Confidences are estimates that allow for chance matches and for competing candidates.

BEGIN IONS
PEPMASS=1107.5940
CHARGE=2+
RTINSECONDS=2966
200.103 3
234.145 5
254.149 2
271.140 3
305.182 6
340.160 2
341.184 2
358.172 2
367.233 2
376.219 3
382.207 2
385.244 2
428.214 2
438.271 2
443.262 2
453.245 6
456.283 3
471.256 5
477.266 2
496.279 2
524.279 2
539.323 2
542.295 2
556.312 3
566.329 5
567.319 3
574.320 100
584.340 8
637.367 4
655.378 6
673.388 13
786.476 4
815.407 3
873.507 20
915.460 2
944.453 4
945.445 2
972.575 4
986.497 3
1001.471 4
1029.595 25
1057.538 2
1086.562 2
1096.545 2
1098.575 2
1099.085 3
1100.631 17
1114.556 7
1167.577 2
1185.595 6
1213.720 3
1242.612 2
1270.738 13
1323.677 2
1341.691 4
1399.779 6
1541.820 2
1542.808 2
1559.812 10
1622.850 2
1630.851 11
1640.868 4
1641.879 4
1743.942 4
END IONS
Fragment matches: 234.15 y2 +SK, 305.18 y3 +A, 376.22 y4 +A, 477.27 y5 +T, 574.32 y6 +P, 673.39 y7 +V, 786.48 y8 +L, 873.51 y9 +S, 972.58 y10 +V, 1029.60 y11 +G, 1100.63 y12 +A, 1213.72 y13 +L, 1270.74 y14 +G, 1399.78 y15 +E, 1559.81 y16 +C(cam), 1630.85 y17 +A, 1743.94 y18 +L, 200.10 b2 +AQ, 271.14 b3 +A, 358.17 b4 +S, 471.26 b5 +L, 584.34 b6 +L, 655.38 b7 +A, 815.41 b8 +C(cam), 944.45 b9 +E, 1001.47 b10 +G, 1114.56 b11 +L, 1185.60 b12 +A, 1242.61 b13 +G, 1341.69 b14 +V, 1640.87 b17 +SLV, 556.31 y6-H2O, 340.16 b4-H2O, 453.25 b5-H2O, 566.33 b6-H2O, 567.32 b6-NH3, 637.37 b7-H2O, 1096.55 b11-H2O, 1167.58 b12-H2O, 1323.68 b14-H2O, 1622.85 b17-H2O, 443.26 a5, 1086.56 a11, 1099.09 precursor-NH3²⁺, 341.18 internal PTAA, 385.24 internal ASLL, 428.21 internal PTAAS, 1641.88 b17 isotope
Best candidate: AQASLLAC(cam)EGLAGVSLVPTAASK (confidence 99%)
PTMs: carbamidomethylation on C8
Theoretical neutral mass: 2213.1726 Da
Precursor error: +0.4 ppm
Cleavages seen: 20 of 22
Measured neutral mass: 2213.173 Da

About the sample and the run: Recorded for this sample: run type: standard. The spectra were recorded with HCD fragmentation. Origin: chemical peptide synthesis.